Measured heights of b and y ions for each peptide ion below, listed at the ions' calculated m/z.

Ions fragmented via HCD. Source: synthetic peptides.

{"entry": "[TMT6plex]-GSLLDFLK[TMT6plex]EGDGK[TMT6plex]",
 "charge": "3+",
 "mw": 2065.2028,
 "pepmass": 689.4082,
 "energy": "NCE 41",
 "peak_list": [[287.192, 12, "b1"], [374.224, 27, "b2"], [376.276, 9, "y1"], [433.297, 93, "y2"], [487.308, 35, "b3"], [546.327, 10, "y6 2+"], [548.324, 8, "y3"], [600.392, 20, "b4"], [602.869, 7, "y7 2+"], [605.346, 33, "y4"], [666.918, 13, "b8 2+"], [676.403, 38, "y8 2+"], [715.419, 100, "b5"], [731.440, 11, "b9 2+"], [733.916, 7, "y9 2+"], [734.388, 32, "y5"], [759.950, 3, "b10 2+"], [790.458, 5, "y10 2+"], [817.464, 32, "b11 2+"], [845.974, 2, "b12 2+"], [847.000, 3, "y11 2+"], [862.487, 26, "b6"], [890.516, 5, "y12 2+"], [975.571, 17, "b7"], [1091.646, 6, "y6"], [1204.730, 3, "y7"], [1466.826, 3, "y9"]]}

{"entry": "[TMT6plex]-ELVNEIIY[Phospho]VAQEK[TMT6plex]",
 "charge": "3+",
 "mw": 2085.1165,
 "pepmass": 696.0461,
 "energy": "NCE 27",
 "peak_list": [[376.276, 81, "y1"], [505.318, 52, "y2"], [580.302, 18, "y7 2+"], [633.377, 75, "y3"], [704.414, 79, "y4"], [803.482, 25, "y5"], [814.451, 48, "b5"], [927.535, 100, "b6"], [1040.619, 33, "b7"], [1046.512, 27, "y6"], [1159.596, 16, "y7"], [1283.649, 14, "b8"]]}

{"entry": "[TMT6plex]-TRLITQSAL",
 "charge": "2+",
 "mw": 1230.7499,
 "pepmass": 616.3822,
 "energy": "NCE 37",
 "peak_list": [[132.102, 31, "y1"], [203.139, 26, "y2"], [290.171, 4, "y3"], [331.218, 3, "b1"], [357.247, 9, "b4 2+"], [407.771, 16, "b5 2+"], [471.800, 58, "b6 2+"], [487.319, 10, "b2"], [515.316, 100, "b7 2+"], [550.835, 48, "b8 2+"], [600.403, 4, "b3"], [713.487, 8, "b4"], [814.535, 9, "b5"], [901.547, 2, "y8"], [942.593, 10, "b6"], [1029.625, 10, "b7"], [1100.662, 3, "b8"]]}

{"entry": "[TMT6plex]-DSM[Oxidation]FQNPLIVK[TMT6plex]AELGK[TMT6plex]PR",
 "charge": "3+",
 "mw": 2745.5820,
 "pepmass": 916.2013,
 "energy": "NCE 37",
 "peak_list": [[175.119, 32, "y1"], [272.172, 45, "y2"], [345.197, 72, "b1"], [400.271, 12, "y5 2+"], [432.229, 34, "b2"], [579.265, 22, "b3"], [678.940, 40, "y8 2+"], [686.451, 35, "y4"], [726.333, 18, "b4"], [728.474, 52, "y9 2+"], [785.016, 28, "y10 2+"], [799.535, 58, "y5"], [854.392, 17, "b5"], [890.085, 100, "y12 2+"], [928.578, 52, "y6"], [947.106, 32, "y13 2+"], [968.435, 43, "b6"], [999.615, 83, "y7"], [1011.135, 17, "y14 2+"], [1084.670, 25, "y15 2+"], [1178.571, 12, "b8"], [1201.703, 9, "y17 2+"], [1356.873, 48, "y8"], [1455.941, 62, "y9"], [1569.025, 29, "y10"], [1779.162, 25, "y12"]]}

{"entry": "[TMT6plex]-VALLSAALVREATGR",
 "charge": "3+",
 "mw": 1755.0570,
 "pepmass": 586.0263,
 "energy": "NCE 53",
 "peak_list": [[175.119, 53, "y1"], [232.140, 11, "y2"], [329.239, 56, "b1"], [333.188, 8, "y3"], [345.188, 2, "y6 2+"], [394.722, 1, "y7 2+"], [400.276, 100, "b2"], [404.225, 26, "y4"], [451.264, 1, "y8 2+"], [513.360, 82, "b3"], [533.268, 14, "y5"], [565.817, 2, "y11 2+"], [622.359, 1, "y12 2+"], [626.444, 25, "b4"], [713.476, 21, "b5"], [784.513, 6, "b6"], [855.550, 5, "b7"], [1043.596, 1, "y10"]]}

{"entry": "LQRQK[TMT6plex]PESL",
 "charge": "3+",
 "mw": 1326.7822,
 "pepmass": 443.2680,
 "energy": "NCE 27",
 "peak_list": [[132.102, 11, "y1"], [219.134, 17, "y2"], [242.150, 3, "b2"], [398.251, 2, "b3"], [442.287, 100, "b5 2+"], [445.229, 16, "y4"], [490.814, 4, "b6 2+"], [543.827, 19, "y7 2+"], [555.335, 51, "b7 2+"], [598.851, 33, "b8 2+"], [607.856, 31, "y8 2+"]]}

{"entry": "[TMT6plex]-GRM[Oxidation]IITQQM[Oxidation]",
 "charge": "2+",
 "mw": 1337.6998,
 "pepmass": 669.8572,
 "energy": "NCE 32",
 "peak_list": [[166.053, 72, "y1"], [294.112, 36, "y2"], [408.752, 9, "b5 2+"], [459.276, 16, "b6 2+"], [523.218, 17, "y4"], [523.305, 45, "b7 2+"], [587.334, 100, "b8 2+"], [816.496, 29, "b5"], [917.544, 21, "b6"], [1045.603, 31, "b7"], [1173.661, 15, "b8"]]}

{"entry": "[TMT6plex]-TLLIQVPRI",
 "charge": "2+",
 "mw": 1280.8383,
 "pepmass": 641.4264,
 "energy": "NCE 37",
 "peak_list": [[331.218, 100, "b1"], [385.256, 67, "y3"], [444.302, 67, "b2"], [557.386, 100, "b3"], [670.470, 67, "b4"], [798.529, 33, "b5"]]}

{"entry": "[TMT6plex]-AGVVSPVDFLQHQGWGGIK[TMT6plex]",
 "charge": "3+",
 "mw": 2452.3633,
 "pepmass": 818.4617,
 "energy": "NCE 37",
 "peak_list": [[120.081, 34, "Imm-F"], [301.207, 12, "b1"], [302.205, 1, "y4 2+"], [358.229, 14, "b2"], [376.276, 57, "y1"], [457.297, 42, "b3"], [487.785, 2, "y7 2+"], [489.360, 11, "y2"], [546.381, 27, "y3"], [556.366, 50, "b4"], [603.403, 76, "y4"], [643.398, 87, "b5"], [676.885, 2, "y10 2+"], [740.411, 12, "b12 2+"], [750.420, 6, "y11 2+"], [789.482, 28, "y5"], [804.441, 14, "b13 2+"], [807.933, 2, "y12 2+"], [832.952, 8, "b14 2+"], [839.519, 15, "b7"], [846.503, 100, "y6"], [905.994, 3, "y14 2+"], [925.991, 1, "b15 2+"], [949.510, 2, "y15 2+"], [954.546, 86, "b8"], [974.562, 38, "y7"], [983.013, 1, "b17 2+"], [999.044, 1, "y16 2+"], [1101.614, 33, "b9"], [1111.621, 22, "y8"], [1214.698, 21, "b10"], [1239.680, 4, "y9"], [1342.757, 24, "b11"], [1352.764, 2, "y10"], [1479.816, 2, "b12"]]}

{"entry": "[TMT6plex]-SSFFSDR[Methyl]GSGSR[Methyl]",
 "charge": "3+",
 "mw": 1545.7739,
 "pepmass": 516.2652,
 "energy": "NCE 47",
 "peak_list": [[189.135, 100, "y1"], [276.167, 10, "y2"], [317.202, 33, "b1"], [324.183, 44, "y6 2+"], [333.188, 12, "y3"], [404.234, 76, "b2"], [420.220, 25, "y4"], [477.242, 89, "y5"], [551.303, 70, "b3"], [615.797, 7, "y11 2+"], [636.315, 5, "b10 2+"], [698.371, 17, "b4"], [900.430, 15, "b6"]]}

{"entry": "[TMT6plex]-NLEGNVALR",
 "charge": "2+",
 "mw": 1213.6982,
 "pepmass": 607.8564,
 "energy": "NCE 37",
 "peak_list": [[175.119, 86, "y1"], [288.203, 7, "y2"], [344.213, 42, "b1"], [359.240, 7, "y3"], [457.297, 22, "b2"], [458.309, 8, "y4"], [572.352, 2, "y5"], [586.340, 36, "b3"], [629.373, 43, "y6"], [643.361, 16, "b4"], [757.404, 100, "b5"], [758.416, 46, "y7"], [856.473, 45, "b6"], [871.500, 26, "y8"], [927.510, 58, "b7"]]}

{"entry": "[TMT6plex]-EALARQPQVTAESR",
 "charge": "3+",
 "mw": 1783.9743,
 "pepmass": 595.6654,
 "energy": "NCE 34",
 "peak_list": [[175.119, 15, "y1"], [262.151, 100, "y2"], [359.213, 5, "b1"], [385.740, 25, "b5 2+"], [430.250, 5, "b2"], [444.233, 5, "y8 2+"], [449.769, 10, "b6 2+"], [543.334, 10, "b3"], [562.325, 5, "b8 2+"], [563.278, 5, "y5"], [662.383, 5, "b10 2+"], [697.901, 5, "b11 2+"], [762.423, 20, "b12 2+"], [887.458, 10, "y8"]]}

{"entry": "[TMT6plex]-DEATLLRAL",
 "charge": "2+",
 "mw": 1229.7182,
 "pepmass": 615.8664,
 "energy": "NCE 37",
 "peak_list": [[132.102, 11, "y1"], [203.139, 20, "y2"], [345.197, 46, "b1"], [359.240, 12, "y3"], [472.324, 9, "y4"], [474.240, 35, "b2"], [514.801, 100, "b7 2+"], [545.277, 25, "b3"], [550.319, 18, "b8 2+"], [585.408, 7, "y5"], [646.325, 81, "b4"], [686.456, 11, "y6"], [757.493, 36, "y7"], [759.409, 98, "b5"], [872.493, 30, "b6"], [886.536, 58, "y8"]]}